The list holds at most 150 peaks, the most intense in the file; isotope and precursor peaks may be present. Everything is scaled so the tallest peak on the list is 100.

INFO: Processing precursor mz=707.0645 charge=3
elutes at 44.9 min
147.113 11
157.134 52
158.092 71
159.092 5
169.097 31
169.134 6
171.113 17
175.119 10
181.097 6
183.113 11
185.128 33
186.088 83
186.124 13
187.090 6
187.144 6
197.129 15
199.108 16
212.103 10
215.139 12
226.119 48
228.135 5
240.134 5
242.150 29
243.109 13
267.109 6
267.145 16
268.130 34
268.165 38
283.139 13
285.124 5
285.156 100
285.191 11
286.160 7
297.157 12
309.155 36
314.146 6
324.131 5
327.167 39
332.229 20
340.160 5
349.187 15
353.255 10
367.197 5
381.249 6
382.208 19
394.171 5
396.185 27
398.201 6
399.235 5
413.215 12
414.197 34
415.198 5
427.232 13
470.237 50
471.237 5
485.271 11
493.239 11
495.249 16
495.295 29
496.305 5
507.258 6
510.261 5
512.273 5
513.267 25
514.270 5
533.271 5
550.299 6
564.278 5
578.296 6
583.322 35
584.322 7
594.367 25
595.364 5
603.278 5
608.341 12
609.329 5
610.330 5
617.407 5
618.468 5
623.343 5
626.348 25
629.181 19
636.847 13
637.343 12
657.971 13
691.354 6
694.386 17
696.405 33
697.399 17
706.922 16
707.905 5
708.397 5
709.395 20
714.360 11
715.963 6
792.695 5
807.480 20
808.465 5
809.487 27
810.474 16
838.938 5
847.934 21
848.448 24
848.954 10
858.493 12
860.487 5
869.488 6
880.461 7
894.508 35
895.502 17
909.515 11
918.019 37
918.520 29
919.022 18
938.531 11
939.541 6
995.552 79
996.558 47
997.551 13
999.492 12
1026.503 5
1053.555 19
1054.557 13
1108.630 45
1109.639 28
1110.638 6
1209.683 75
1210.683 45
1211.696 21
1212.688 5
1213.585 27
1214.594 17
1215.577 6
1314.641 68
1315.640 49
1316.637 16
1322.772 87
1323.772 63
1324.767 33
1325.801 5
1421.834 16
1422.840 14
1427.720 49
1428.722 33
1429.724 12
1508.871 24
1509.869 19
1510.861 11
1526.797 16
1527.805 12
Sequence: unidentified
Neutral mass: 2118.172 Da

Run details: enzyme=trypsin. The fragmentation method was HCD, and the measurements were made on Q Exactive HF.